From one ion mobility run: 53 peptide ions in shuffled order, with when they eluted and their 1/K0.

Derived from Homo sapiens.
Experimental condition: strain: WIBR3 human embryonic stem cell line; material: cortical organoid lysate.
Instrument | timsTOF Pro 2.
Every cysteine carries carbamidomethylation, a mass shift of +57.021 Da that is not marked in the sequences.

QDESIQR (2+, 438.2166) RT 13.3 min; 1/K0 = 0.764
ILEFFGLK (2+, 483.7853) RT 67.2 min; 1/K0 = 0.796
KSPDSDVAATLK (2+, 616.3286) RT 16.8 min; 1/K0 = 0.892
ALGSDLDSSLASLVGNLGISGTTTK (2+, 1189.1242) RT 93.1 min; 1/K0 = 1.285
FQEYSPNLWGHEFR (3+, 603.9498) RT 54.7 min; 1/K0 = 0.866
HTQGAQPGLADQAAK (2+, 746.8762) RT 9.1 min; 1/K0 = 0.958
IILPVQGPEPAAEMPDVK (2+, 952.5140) RT 63.0 min; 1/K0 = 1.087
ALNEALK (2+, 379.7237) RT 12.8 min; 1/K0 = 0.720
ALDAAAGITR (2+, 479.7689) RT 24.3 min; 1/K0 = 0.802
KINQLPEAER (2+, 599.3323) RT 13.5 min; 1/K0 = 0.869
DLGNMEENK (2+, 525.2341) RT 15.9 min; 1/K0 = 0.814
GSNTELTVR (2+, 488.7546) RT 12.8 min; 1/K0 = 0.784
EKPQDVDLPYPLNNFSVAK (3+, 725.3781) RT 64.8 min; 1/K0 = 0.877
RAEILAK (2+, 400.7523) RT 5.8 min; 1/K0 = 0.770
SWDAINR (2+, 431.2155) RT 22.4 min; 1/K0 = 0.747
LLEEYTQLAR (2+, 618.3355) RT 48.1 min; 1/K0 = 0.890
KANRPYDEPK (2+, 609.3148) RT 3.6 min; 1/K0 = 0.883
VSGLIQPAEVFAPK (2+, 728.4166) RT 59.6 min; 1/K0 = 0.992
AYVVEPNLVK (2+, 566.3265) RT 41.2 min; 1/K0 = 0.878
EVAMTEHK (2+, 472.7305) RT 3.8 min; 1/K0 = 0.784
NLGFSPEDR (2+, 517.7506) RT 28.2 min; 1/K0 = 0.832
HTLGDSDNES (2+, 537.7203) RT 4.3 min; 1/K0 = 0.805
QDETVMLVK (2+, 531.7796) RT 32.1 min; 1/K0 = 0.833
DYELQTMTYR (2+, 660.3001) RT 44.0 min; 1/K0 = 0.911
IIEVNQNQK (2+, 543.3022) RT 12.5 min; 1/K0 = 0.846
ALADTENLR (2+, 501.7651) RT 21.0 min; 1/K0 = 0.806
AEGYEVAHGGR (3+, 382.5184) RT 6.9 min; 1/K0 = 0.698
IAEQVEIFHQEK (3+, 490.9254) RT 34.3 min; 1/K0 = 0.772
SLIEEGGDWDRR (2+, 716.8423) RT 34.4 min; 1/K0 = 0.981
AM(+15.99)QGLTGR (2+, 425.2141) RT 4.3 min; 1/K0 = 0.721
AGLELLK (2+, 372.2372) RT 37.2 min; 1/K0 = 0.706
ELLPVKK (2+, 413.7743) RT 15.1 min; 1/K0 = 0.750
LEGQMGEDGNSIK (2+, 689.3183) RT 19.9 min; 1/K0 = 0.918
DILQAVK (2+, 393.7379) RT 34.1 min; 1/K0 = 0.711
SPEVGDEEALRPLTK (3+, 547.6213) RT 36.1 min; 1/K0 = 0.800
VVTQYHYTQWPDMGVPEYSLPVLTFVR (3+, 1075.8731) RT 95.3 min; 1/K0 = 1.006
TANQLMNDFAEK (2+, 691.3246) RT 40.7 min; 1/K0 = 0.920
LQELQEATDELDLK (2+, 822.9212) RT 55.7 min; 1/K0 = 1.022
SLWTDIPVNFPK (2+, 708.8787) RT 73.6 min; 1/K0 = 0.939
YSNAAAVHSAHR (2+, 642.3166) RT 3.9 min; 1/K0 = 0.951
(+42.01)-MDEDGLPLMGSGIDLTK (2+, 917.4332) RT 86.6 min; 1/K0 = 1.082
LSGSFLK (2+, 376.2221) RT 31.6 min; 1/K0 = 0.692
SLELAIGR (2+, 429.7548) RT 39.1 min; 1/K0 = 0.757
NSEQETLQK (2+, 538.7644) RT 5.6 min; 1/K0 = 0.809
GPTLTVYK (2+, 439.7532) RT 24.6 min; 1/K0 = 0.764
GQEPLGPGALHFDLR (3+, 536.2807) RT 56.0 min; 1/K0 = 0.763
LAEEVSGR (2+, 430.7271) RT 9.8 min; 1/K0 = 0.747
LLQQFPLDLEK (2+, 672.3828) RT 61.8 min; 1/K0 = 0.968
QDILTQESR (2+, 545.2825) RT 18.3 min; 1/K0 = 0.836
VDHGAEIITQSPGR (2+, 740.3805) RT 21.2 min; 1/K0 = 0.941
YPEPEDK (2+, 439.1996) RT 9.6 min; 1/K0 = 0.735
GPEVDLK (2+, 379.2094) RT 15.0 min; 1/K0 = 0.709
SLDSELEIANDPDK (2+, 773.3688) RT 46.2 min; 1/K0 = 0.994